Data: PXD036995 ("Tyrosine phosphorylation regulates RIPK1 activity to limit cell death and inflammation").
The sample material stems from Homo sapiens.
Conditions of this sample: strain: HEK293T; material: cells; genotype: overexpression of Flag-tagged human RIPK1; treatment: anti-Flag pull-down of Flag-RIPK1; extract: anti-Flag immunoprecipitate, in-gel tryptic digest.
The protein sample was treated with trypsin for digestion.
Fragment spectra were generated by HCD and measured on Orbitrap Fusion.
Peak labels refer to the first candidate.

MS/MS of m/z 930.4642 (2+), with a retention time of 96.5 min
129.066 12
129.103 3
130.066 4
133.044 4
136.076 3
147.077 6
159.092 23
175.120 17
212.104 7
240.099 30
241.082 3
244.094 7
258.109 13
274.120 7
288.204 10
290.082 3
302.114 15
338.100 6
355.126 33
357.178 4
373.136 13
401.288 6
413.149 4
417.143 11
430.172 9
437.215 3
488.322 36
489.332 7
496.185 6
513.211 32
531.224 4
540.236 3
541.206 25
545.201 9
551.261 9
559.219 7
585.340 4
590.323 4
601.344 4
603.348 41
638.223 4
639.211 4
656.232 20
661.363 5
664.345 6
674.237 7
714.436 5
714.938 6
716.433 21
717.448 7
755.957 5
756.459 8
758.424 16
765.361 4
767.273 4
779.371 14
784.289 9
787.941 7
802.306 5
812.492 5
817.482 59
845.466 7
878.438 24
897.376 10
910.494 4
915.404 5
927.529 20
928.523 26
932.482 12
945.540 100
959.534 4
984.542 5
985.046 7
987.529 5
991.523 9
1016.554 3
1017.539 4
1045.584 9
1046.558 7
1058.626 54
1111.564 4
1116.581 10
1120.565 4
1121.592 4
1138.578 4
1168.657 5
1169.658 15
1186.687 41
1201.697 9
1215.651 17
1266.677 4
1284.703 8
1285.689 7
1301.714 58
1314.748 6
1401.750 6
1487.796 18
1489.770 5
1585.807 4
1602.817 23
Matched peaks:
159.09,immonium W
175.12,y1+
240.10,b2-H2O+
241.08,b2-NH3+
244.09,internal QD
258.11,b2+
274.12,internal DW-CO
288.20,y2+
302.11,internal DW
355.13,b3-H2O+
357.18,internal DQI
373.14,b3+
401.29,y3+
417.14,internal DWD
430.17,internal QDW
488.32,y4+
531.22,a4+
541.21,b4-H2O+
545.20,internal QDWD
559.22,b4+
585.34,y5-H2O+
603.35,y5+
656.23,b5-H2O+
674.24,b5+
716.43,y6+
784.29,b6-H2O+
802.31,b6+
817.48,y7+
897.38,b7-H2O+
927.53,y8-H2O+
928.52,y8-NH3+
945.54,y8+
1058.63,y9+
1169.66,y10-NH3+
1186.69,y10+
1301.71,y11+
1487.80,y12+
1585.81,y13-NH3+
1602.82,y13+
Interpretation: EQDWDQIQTIDSLLR
Certainty: 99%
Close rivals: -
Calculated mass: 1858.9061 Da; Error: +4.2 ppm; Share of listed intensity explained: 66%; From protein: AMMECR1-like protein (AMMECR1L, Q6DCA0); Protein's organism: Homo sapiens; Measured neutral mass: 1858.914 Da; Residues whose order the peaks leave open: E1-Q2